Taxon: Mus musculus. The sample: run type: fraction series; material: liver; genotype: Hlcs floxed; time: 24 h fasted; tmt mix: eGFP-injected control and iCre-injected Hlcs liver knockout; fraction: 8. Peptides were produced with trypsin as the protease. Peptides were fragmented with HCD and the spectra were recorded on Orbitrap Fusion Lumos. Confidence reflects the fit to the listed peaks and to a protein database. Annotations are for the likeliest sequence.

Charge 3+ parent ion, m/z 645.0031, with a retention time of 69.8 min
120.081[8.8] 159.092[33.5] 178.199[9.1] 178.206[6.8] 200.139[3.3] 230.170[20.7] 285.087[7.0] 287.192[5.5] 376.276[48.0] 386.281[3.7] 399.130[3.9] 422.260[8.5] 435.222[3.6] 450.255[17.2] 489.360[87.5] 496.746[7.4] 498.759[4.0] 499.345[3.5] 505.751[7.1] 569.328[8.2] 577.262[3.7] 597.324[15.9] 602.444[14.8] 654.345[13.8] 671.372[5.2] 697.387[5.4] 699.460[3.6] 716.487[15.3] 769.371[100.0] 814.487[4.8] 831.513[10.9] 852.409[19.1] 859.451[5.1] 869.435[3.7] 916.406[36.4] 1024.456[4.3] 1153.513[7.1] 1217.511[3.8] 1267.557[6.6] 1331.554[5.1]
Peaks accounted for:
- 120.081: F immonium
- 159.092: W immonium
- 230.170: intact tag
- 287.192: b1
- 376.276: y1
- 422.260: a2
- 450.255: b2
- 489.360: y2
- 569.328: a3
- 597.324: b3
- 602.444: y3
- 654.345: b4
- 699.460: y4-NH3
- 716.487: y4
- 769.371: b5
- 814.487: y5-NH3
- 831.513: y5
- 852.409: b6-CH4SO
- 916.406: b6
- 1153.513: b8-CH4SO
- 1217.511: b8
- 1267.557: b9-CH4SO
- 1331.554: b9
Call: [+229.1629]-GYFGDM[+15.9949]WDNILK[+229.1629]
Probability: 99%
Matched intensity: 85%
Bonds covered: 11 of 11
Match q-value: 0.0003
Organism: Mus musculus
Neutral mass: 1931.987 Da
Stretches of unproven order: none